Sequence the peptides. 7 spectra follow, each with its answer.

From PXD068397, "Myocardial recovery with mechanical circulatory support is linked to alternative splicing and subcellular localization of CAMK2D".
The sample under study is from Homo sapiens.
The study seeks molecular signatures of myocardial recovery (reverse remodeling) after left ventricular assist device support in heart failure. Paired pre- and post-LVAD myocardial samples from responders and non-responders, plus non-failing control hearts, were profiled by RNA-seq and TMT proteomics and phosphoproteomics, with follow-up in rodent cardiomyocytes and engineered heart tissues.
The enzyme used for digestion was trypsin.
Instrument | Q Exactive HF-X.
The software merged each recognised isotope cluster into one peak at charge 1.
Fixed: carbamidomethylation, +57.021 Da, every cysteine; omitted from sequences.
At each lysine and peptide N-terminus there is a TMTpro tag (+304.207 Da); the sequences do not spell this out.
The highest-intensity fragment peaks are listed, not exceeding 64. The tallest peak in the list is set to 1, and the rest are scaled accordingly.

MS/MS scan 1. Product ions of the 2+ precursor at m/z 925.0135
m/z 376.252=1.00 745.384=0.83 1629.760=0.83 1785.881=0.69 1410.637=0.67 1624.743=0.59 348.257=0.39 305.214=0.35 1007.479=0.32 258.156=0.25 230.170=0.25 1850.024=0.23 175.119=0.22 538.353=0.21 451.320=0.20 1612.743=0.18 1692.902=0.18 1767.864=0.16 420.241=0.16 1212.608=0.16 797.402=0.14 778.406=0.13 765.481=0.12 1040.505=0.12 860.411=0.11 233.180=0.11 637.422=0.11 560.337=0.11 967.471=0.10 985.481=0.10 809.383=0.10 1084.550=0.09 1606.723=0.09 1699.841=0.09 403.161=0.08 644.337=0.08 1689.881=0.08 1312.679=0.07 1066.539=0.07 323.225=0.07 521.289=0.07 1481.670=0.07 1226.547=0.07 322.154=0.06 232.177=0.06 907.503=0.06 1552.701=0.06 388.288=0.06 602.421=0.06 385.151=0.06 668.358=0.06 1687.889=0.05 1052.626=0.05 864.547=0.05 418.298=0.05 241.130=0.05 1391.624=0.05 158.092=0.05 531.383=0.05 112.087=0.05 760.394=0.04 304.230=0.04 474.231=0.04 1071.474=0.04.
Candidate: DTFESTVQVSK
Est. probability: 99%
Fragment matches:
305.214 → tag ion
420.241 → b1
451.320 → y1
521.289 → b2
538.353 → y2
637.422 → y3
668.358 → b3
765.481 → y4
797.402 → b4
864.547 → y5
967.471 → b6-H2O
985.481 → b6
1052.626 → y7
1066.539 → b7-H2O
1084.550 → b7
1212.608 → b8

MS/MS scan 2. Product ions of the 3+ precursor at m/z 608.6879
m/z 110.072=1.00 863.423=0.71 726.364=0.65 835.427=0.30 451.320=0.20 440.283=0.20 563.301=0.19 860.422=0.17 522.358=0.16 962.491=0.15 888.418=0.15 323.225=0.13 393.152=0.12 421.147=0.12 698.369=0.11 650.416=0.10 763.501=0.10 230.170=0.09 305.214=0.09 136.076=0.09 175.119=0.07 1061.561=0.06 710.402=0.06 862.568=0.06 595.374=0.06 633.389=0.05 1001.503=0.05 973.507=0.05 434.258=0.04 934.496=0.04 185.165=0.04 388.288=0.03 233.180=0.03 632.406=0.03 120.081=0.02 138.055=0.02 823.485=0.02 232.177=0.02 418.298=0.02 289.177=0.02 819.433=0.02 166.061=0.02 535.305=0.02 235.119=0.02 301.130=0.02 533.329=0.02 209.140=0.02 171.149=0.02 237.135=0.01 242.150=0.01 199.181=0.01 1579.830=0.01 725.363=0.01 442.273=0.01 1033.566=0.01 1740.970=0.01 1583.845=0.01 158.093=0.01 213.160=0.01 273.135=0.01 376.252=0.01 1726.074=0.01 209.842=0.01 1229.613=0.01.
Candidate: EEYHVVIQAK
Est. probability: 99%
Fragment matches:
110.072 → imm(H)
136.076 → imm(Y)
185.165 → int VI-CO
209.140 → int HV-CO
213.160 → int VI
237.135 → int HV
242.150 → int IQ
273.135 → int YH-CO
301.130 → int YH
305.214 → tag ion
434.258 → b1
451.320 → y1
522.358 → y2
535.305 → a2
563.301 → b2
632.406 → y3-H2O
633.389 → y3-NH3
650.416 → y3
698.369 → a3
726.364 → b3
763.501 → y4
835.427 → a4
862.568 → y5
863.423 → b4
934.496 → a5
962.491 → b5
1033.566 → a6
1061.561 → b6

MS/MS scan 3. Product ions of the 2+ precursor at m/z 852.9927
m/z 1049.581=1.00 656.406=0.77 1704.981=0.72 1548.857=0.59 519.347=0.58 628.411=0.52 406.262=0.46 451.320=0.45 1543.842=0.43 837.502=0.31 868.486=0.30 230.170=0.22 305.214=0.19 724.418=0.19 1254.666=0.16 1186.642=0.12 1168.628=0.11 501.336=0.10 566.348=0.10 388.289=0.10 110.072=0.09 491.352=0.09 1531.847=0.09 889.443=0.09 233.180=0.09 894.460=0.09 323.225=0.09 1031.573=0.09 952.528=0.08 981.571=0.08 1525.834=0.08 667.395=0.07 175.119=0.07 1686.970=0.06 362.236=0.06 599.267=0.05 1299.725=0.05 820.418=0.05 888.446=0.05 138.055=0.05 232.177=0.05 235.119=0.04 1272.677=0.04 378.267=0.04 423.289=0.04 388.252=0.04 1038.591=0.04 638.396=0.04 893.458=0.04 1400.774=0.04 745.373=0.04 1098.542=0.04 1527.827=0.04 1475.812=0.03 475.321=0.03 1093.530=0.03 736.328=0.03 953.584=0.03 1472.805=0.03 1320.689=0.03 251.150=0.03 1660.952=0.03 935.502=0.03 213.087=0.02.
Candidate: TLHPDLGTDK
Est. probability: 99%
Fragment matches:
110.072 → imm(H)
213.087 → int PD
235.119 → int HP
251.150 → int LH
305.214 → tag ion
378.267 → a1
406.262 → b1
451.320 → y1
491.352 → a2
501.336 → b2-H2O
519.347 → b2
566.348 → y2
599.267 → int PDLGTD
628.411 → a3
638.396 → b3-H2O
656.406 → b3
667.395 → y3
724.418 → y4
837.502 → y5
868.486 → b5
935.502 → y6-NH3
952.528 → y6
981.571 → b6
1031.573 → y7-H2O
1038.591 → b7
1049.581 → y7
1168.628 → y8-H2O
1186.642 → y8
1254.666 → b9
1299.725 → y9
1704.981 → precursor

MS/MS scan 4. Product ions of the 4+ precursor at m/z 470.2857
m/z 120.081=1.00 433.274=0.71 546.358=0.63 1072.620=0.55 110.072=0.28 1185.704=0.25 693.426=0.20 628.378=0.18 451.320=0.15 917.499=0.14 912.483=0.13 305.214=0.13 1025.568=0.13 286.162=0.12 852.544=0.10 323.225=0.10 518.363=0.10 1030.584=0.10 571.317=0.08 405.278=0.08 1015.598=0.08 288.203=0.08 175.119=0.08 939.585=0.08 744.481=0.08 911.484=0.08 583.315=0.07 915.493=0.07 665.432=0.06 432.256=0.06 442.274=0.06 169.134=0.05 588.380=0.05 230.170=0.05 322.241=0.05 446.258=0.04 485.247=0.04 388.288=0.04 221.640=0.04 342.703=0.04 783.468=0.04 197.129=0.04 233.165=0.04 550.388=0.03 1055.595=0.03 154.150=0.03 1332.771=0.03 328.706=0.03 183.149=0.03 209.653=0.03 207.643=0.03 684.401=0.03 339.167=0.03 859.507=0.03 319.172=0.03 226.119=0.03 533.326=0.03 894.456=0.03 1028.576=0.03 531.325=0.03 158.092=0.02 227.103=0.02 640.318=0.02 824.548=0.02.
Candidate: QLFLGGVDRHK
Est. probability: 99%
Fragment matches:
110.072 → imm(H)
120.081 → imm(F)
305.214 → tag ion
405.278 → a1
433.274 → b1
451.320 → y1
518.363 → a2
546.358 → b2
588.380 → y2
665.432 → a3
693.426 → b3
744.481 → y3
859.507 → y4
1015.598 → y6
1055.595 → y7-NH3
1072.620 → y7
1185.704 → y8
1332.771 → y9

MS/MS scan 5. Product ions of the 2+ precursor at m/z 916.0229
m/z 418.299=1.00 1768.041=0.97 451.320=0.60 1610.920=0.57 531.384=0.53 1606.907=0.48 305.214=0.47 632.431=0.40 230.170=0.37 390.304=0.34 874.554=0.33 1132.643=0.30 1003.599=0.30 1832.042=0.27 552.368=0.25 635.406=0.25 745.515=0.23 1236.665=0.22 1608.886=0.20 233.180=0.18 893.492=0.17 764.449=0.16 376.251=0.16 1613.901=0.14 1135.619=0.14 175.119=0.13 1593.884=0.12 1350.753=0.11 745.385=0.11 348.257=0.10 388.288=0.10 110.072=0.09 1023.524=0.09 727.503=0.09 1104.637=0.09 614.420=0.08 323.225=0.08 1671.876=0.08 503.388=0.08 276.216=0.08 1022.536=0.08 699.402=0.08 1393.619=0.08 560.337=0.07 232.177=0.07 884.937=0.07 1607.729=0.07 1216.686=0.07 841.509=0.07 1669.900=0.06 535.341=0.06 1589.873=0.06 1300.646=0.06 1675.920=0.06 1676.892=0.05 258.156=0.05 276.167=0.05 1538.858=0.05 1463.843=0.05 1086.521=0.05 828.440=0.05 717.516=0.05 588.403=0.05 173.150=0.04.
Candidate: LITLEEEM[+15.9949]TK
Est. probability: 99%
Fragment matches:
305.214 → tag ion
390.304 → a1
418.299 → b1
451.320 → y1
503.388 → a2
531.384 → b2
535.341 → y2-NH3
552.368 → y2
614.420 → b3-H2O
632.431 → b3
635.406 → y3-CH4SO
699.402 → y3
717.516 → a4
727.503 → b4-H2O
745.515 → b4
764.449 → y4-CH4SO
828.440 → y4
874.554 → b5
893.492 → y5-CH4SO
1003.599 → b6
1022.536 → y6-CH4SO
1132.643 → b7
1135.619 → y7-CH4SO
1236.665 → y8-CH4SO

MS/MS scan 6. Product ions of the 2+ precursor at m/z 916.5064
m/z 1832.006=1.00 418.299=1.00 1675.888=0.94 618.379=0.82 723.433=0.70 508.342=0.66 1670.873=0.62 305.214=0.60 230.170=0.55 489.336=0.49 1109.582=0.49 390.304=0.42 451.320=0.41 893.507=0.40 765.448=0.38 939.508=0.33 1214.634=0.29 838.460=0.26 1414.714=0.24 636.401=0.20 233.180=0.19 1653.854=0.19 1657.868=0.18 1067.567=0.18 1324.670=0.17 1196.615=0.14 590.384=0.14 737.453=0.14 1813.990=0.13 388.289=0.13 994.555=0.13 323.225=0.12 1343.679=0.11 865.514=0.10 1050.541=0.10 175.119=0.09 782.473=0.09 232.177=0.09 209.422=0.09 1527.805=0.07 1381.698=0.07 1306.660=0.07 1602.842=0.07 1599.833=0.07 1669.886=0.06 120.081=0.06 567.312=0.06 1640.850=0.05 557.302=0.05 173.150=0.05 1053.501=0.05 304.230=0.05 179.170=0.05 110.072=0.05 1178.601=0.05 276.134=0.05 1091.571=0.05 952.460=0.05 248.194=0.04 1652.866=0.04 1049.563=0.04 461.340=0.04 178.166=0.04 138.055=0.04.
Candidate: LAEFQTDSQGK
Est. probability: 99%
Fragment matches:
120.081 → imm(F)
276.134 → int FQ
305.214 → tag ion
390.304 → a1
418.299 → b1
451.320 → y1
461.340 → a2
489.336 → b2
508.342 → y2
590.384 → a3
618.379 → b3
636.401 → y3
723.433 → y4
737.453 → a4
765.448 → b4
838.460 → y5
865.514 → a5
893.507 → b5
939.508 → y6
994.555 → b6
1049.563 → y7-H2O
1050.541 → y7-NH3
1067.567 → y7
1091.571 → b7-H2O
1109.582 → b7
1178.601 → b8-H2O
1196.615 → b8
1214.634 → y8
1306.660 → b9-H2O
1324.670 → b9
1343.679 → y9
1381.698 → b10
1414.714 → y10
1832.006 → precursor

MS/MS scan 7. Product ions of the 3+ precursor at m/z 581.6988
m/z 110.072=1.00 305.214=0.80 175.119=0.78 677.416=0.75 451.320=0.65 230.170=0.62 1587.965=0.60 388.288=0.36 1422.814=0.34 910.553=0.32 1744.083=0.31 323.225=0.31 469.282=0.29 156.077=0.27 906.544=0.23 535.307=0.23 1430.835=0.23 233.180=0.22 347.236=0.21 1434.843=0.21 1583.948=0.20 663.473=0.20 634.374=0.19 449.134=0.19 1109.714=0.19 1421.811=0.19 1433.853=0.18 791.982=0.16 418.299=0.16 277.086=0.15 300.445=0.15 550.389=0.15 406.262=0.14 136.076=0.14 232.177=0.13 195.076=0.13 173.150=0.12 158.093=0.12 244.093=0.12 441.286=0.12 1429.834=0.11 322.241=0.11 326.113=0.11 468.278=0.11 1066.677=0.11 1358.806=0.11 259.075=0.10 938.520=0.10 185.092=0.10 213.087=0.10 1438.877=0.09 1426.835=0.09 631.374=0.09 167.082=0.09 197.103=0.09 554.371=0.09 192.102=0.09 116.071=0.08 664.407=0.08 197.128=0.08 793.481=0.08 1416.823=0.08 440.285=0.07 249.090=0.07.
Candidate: TEVKPEK
Est. probability: 95%
Fragment matches:
305.214 → tag ion
406.262 → b1
451.320 → y1
535.307 → b2
634.374 → b3
677.416 → y3
1066.677 → b4
1109.714 → y4